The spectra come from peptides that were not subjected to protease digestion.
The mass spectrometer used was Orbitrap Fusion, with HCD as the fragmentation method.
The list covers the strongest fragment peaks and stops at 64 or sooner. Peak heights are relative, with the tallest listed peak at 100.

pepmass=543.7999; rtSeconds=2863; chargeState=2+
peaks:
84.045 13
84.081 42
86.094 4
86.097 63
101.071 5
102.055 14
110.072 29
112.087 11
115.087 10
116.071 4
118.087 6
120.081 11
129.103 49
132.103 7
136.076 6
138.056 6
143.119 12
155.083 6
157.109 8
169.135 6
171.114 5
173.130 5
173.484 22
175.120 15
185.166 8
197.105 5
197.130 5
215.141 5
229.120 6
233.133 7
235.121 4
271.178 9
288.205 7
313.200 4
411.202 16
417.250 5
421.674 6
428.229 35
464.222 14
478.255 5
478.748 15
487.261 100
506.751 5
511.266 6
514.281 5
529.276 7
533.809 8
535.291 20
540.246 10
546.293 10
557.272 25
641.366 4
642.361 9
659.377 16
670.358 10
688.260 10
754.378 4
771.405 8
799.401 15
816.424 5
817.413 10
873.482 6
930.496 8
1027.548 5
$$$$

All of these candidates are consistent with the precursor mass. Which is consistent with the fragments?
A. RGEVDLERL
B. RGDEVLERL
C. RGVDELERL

Choose C, RGVDELERL. Series b and y, matched ions: 9 for A, 9 for B and 12 for C.

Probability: 99%
Identified fragments: 86.097 is imm. L/I, 428.229 is b4, 557.272 is b5, 535.291 is parent-NH3++, 659.377 is y5, 411.202 is b4-NH3, 799.401 is b7, 102.055 is imm. E, 84.045 is imm. E-H2O, 112.087 is imm. R-NH3, 540.246 is b5-NH3, 670.358 is b6, 642.361 is a6, 271.178 is y2-NH3, 930.496 is y8, 771.405 is a7, 132.103 is y1, 288.205 is y2, 529.276 is a5, 873.482 is y7, 478.255 is b8++, 417.250 is y3, 197.105 is b2-NH3, 313.200 is b3, 641.366 is y5-H2O